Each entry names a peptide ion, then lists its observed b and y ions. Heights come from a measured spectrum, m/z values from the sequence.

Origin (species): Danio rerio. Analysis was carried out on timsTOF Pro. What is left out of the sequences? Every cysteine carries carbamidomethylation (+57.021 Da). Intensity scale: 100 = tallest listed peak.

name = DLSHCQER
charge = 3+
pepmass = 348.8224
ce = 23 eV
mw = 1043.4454
mz	I(rel) %	Ion
304.1616	12	y2
365.1585	34	y5^2
408.6745	21	y6^2
432.2201	25	y3
465.2165	9	y7^2
592.2508	100	y4
729.3097	10	y5
816.3417	13	y6

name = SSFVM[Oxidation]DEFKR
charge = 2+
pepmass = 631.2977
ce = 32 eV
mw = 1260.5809
mz	I(rel) %	Ion
303.2139	16	y2
322.1397	97	b3
421.2082	10	b4
450.2823	31	y3
568.2435	10	b5
579.3250	100	y4
694.3519	41	y5
812.3131	26	b7
841.3873	25	y6
940.4557	52	y7
1087.5240	20	y8

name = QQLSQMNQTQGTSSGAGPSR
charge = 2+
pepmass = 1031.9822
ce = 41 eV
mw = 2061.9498
mz	I(rel) %	Ion
257.1244	71	b2
359.2037	43	y3
370.2085	83	b3
416.2252	95	y4
487.2623	82	y5
544.2838	20	y6
585.2991	29	b5
631.3158	100	y7
716.3396	66	b6
718.3478	58	y8
819.3955	68	y9
830.3825	15	b7
876.4170	40	y10
958.4411	72	b8
1004.4756	55	y11
1059.4888	14	b9
1105.5232	15	y12
1347.6248	62	y14

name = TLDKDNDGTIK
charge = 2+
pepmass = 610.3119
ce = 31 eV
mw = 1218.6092
mz	I(rel) %	Ion
215.1390	100	b2
260.1969	100	y2
330.1660	85	b3
361.2445	66	y3
418.2660	56	y4
458.2609	55	b4
533.2930	77	y5
573.2878	65	b5
647.3359	18	y6
687.3308	48	b6
762.3629	58	y7
802.3577	13	b7
859.3792	58	b8
890.4578	58	y8
960.4269	31	b9
1005.4847	30	y9
1073.5110	32	b10

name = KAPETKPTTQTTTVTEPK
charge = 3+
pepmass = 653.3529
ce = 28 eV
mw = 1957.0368
mz	I(rel) %	Ion
244.1656	41	y2
426.2347	34	b4
427.2425	42	b8^2
438.7373	49	y8^2
474.2558	9	y4
527.2824	37	b5
541.7957	29	b10^2
573.3243	20	y5
592.3195	29	b11^2
642.8433	44	b12^2
652.3406	28	y12^2
655.3774	31	b6
674.3719	34	y6
693.3672	41	b13^2
716.3881	30	y13^2
742.9014	41	b14^2
766.9119	42	y14^2
775.4196	31	y7
831.4332	53	y15^2
853.4778	27	b8
857.9465	19	b16^2
876.4673	53	y8
879.9597	100	y16^2
906.4729	25	b17^2
915.4782	40	y17^2
1004.5259	9	y9
1183.6317	8	b11

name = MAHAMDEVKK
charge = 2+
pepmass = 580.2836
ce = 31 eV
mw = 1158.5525
mz	I(rel) %	Ion
275.2078	32	y2
340.1438	100	b3
374.2762	22	y3
411.1809	20	b4
503.3188	12	y4
542.2214	5	b5
618.3457	21	y5
657.2484	13	b6
749.3862	27	y6
786.2909	25	b7
820.4233	62	y7
885.3593	29	b8
957.4822	10	y8
1013.4543	8	b9
1028.5193	5	y9

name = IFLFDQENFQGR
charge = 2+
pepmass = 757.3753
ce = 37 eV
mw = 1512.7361
mz	I(rel) %	Ion
232.1404	29	y2
261.1598	25	b2
360.1990	36	y3
374.2438	12	b3
507.2674	42	y4
521.3123	64	b4
621.3104	100	y5
636.3392	21	b5
750.3529	8	y6
764.3978	29	b6
878.4115	16	y7
893.4404	18	b7
993.4385	26	y8
1007.4833	6	b8
1140.5068	44	y9
1154.5516	33	b9
1253.5909	47	y10
1282.6102	22	b10
1400.6593	13	y11

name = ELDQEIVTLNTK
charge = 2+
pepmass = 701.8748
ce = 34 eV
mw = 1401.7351
mz	I(rel) %	Ion
248.1605	24	y2
358.1609	57	b3
362.2034	53	y3
475.2875	17	y4
486.2195	21	b4
576.3351	94	y5
615.2620	26	b5
675.4036	100	y6
728.3461	46	b6
788.4876	76	y7
827.4146	62	b7
917.5302	45	y8
928.4622	32	b8
1045.5887	39	y9
1160.6157	74	y10
1256.6368	23	b11

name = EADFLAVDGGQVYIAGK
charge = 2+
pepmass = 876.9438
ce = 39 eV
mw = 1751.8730
mz	I(rel) %	Ion
275.1714	35	y3
316.1139	57	b3
388.2554	67	y4
463.1823	64	b4
551.3188	54	y5
576.2664	88	b5
647.3035	100	b6
650.3872	8	y6
746.3719	42	b7
778.4457	9	y7
835.4672	26	y8
861.3989	10	b8
892.4887	18	y9
918.4203	10	b9
1007.5156	60	y10
1103.5004	22	b11
1106.5841	50	y11
1177.6212	62	y12
1290.7052	8	y13
1365.6321	9	b13

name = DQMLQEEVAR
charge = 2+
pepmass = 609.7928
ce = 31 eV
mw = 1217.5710
mz	I(rel) %	Ion
244.0928	100	b2
246.1561	58	y2
345.2245	71	y3
375.1333	85	b3
474.2671	57	y4
488.2173	23	b4
603.3097	38	y5
616.2759	20	b5
731.3682	85	y6
745.3185	9	b6
844.4523	39	y7
975.4928	24	y8

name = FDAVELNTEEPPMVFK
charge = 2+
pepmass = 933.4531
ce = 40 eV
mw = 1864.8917
mz	I(rel) %	Ion
294.1812	38	y2
334.1397	100	b3
393.2496	73	y3
433.2082	94	b4
524.2901	39	y4
562.2507	28	b5
621.3429	39	y5
675.3348	75	b6
718.3956	58	y6
789.3777	93	b7
847.4382	15	y7
890.4254	17	b8
976.4808	17	y8
1077.5286	39	y9
1148.5106	14	b10
1191.5714	30	y10
1304.6555	51	y11